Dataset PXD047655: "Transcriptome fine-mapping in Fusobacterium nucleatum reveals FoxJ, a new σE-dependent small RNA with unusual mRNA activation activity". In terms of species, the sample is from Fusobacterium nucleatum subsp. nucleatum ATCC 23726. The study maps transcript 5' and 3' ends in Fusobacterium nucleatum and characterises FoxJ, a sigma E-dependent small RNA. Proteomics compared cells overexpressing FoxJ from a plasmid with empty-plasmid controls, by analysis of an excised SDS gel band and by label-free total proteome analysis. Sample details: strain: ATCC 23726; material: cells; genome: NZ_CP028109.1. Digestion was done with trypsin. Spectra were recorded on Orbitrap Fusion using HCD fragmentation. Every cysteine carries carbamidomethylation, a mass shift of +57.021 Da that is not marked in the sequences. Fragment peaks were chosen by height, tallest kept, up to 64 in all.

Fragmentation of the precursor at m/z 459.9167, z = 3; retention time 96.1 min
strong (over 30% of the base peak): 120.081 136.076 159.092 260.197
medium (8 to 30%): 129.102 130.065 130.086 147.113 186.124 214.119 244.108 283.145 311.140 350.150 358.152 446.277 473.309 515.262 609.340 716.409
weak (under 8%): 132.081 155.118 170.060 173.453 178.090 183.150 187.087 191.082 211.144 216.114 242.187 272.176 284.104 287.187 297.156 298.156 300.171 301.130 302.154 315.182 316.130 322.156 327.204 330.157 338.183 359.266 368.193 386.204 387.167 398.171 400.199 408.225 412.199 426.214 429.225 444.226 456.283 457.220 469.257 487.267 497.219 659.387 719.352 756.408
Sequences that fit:
1. KWEAFGWNVIK	very high
Mass error: +3.0 ppm
From protein: Transketolase, thiamine diphosphate binding domain protein (tkt, D5RFZ0)
Location: 197-207
Precursor neutral mass: 1376.728 Da
Stretches of unproven order: K1-W2
Marked peaks: 120.081 is imm. F, 129.102 is y1-H2O, 130.086 is y1-NH3, 147.113 is y1, 159.092 is imm. W, 186.124 is NV-CO internal, 214.119 is NV internal, 216.114 is GW-CO internal, 242.187 is y2-H2O, 244.108 is GW internal, 260.197 is y2, 287.187 is a2, 298.156 is b2-NH3, 301.130 is WN internal, 315.182 is b2, 316.130 is WE internal, 327.204 is NVI internal, 358.152 is GWN internal, 359.266 is y3, 387.167 is WEA internal, 400.199 is WNV internal, 426.214 is b3-H2O, 444.226 is b3, 456.283 is y4-NH3, 457.220 is GWNV internal, 473.309 is y4, 487.267 is a4, 515.262 is b4, 659.387 is y5, 716.409 is y6, 719.352 is b6